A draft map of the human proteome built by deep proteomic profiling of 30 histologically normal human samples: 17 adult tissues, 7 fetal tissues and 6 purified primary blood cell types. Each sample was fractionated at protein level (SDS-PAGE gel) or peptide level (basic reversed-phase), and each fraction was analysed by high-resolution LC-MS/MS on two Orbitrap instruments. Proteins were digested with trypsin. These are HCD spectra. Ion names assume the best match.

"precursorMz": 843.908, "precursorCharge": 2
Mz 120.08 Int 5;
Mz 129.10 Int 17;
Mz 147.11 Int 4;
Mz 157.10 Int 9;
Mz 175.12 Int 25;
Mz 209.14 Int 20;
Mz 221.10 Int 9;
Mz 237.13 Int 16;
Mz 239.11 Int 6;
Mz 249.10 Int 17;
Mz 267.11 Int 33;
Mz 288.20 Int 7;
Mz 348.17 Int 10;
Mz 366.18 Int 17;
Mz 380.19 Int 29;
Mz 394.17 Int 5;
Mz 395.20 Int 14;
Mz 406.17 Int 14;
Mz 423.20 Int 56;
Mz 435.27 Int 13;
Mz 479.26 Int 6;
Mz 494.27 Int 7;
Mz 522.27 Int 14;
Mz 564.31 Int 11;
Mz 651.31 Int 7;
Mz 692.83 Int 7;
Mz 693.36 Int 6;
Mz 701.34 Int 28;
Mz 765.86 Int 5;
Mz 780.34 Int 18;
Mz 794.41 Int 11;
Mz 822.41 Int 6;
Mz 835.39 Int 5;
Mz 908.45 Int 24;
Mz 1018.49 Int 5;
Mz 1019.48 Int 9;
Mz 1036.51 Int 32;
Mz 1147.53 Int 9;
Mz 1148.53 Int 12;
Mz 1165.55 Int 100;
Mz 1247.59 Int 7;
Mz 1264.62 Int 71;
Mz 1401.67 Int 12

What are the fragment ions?
y9	1165.55
y10	1264.62
b3	423.20
internal EH	267.11
y8	1036.51
y11^2+	701.34
y1	175.12
y7	908.45
internal HV-28	209.14
a1	129.10
internal EHV	366.18
internal EH-18	249.10
internal HV	237.13
b4	522.27
a3	395.20
y3	435.27
y11	1401.67
y9-17	1148.53
y6	794.41
y4	564.31
internal EHV-18	348.17
y9-18	1147.53
b1	157.10
y8-17	1019.48
y2	288.20
y10-17	1247.59
y11-17^2+	692.83
a4	494.27
b5	651.31
y5	693.36
internal EH-28	239.11
y12^2+	765.86
y8-18	1018.49
imm F	120.08
precursor-17^2+	835.39

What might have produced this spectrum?
(carb)-IEHVEQNTEEFLR - 99%

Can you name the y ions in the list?
y1, y2, y3, y4, y5, y6, y7, y8, y9, y10, y11 and y12.

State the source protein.
Protein mono-ADP-ribosyltransferase PARP4 (PARP4, Q9UKK3), residues 382 to 394.

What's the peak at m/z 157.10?
m/z 157.10 corresponds to b1, i.e. the first residue (I), charge 1+.

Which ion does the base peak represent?
The peak at m/z 1165.55 is y9: the last 9 residues (EQNTEEFLR), charge 1+.